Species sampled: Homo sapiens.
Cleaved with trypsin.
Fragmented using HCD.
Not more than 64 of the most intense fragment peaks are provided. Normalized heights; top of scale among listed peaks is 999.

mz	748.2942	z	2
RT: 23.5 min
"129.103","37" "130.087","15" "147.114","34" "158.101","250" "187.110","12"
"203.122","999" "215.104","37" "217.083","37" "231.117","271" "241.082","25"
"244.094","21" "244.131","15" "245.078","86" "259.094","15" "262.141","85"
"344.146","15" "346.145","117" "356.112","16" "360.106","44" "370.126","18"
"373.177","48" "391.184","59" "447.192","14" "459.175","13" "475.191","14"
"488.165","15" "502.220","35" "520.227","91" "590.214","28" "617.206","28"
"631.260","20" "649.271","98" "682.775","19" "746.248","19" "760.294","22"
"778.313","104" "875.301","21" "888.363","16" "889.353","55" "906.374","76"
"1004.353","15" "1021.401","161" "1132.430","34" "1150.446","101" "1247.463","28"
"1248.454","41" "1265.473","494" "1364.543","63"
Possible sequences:
- MVDEDQEEEEDK | 0.99
Mods: none | Chemical formula: C58H90N14O30S | Share of listed intensity explained: 90% | Taxon: Homo sapiens | Order not fixed by the main ion series: none
Matched peaks: [(147.114, "y1 +K"), (262.141, "y2 +D"), (391.184, "y3 +E"), (520.227, "y4 +E"), (649.271, "y5 +E"), (778.313, "y6 +E"), (906.374, "y7 +Q"), (1021.401, "y8 +D"), (1150.446, "y9 +E"), (1265.473, "y10 +D"), (1364.543, "y11 +V"), (682.775, "y11 2+"), (231.117, "b2 +MV"), (346.145, "b3 +D"), (475.191, "b4 +E"), (590.214, "b5 +D"), (129.103, "y1-H2O"), (130.087, "y1-NH3"), (244.131, "y2-H2O"), (373.177, "y3-H2O"), (502.220, "y4-H2O"), (631.260, "y5-H2O"), (888.363, "y7-H2O"), (889.353, "y7-NH3"), (1132.430, "y9-H2O"), (1247.463, "y10-H2O"), (1248.454, "y10-NH3"), (203.122, "a2"), (447.192, "a4"), (187.110, "internal VD-CO"), (215.104, "internal VD"), (217.083, "internal DE-CO"), (241.082, "internal EE-H2O"), (244.094, "internal DQ"), (245.078, "internal DE"), (259.094, "internal EE"), (344.146, "internal VDE"), (360.106, "internal DED"), (459.175, "internal VDED"), (488.165, "internal DEDQ")]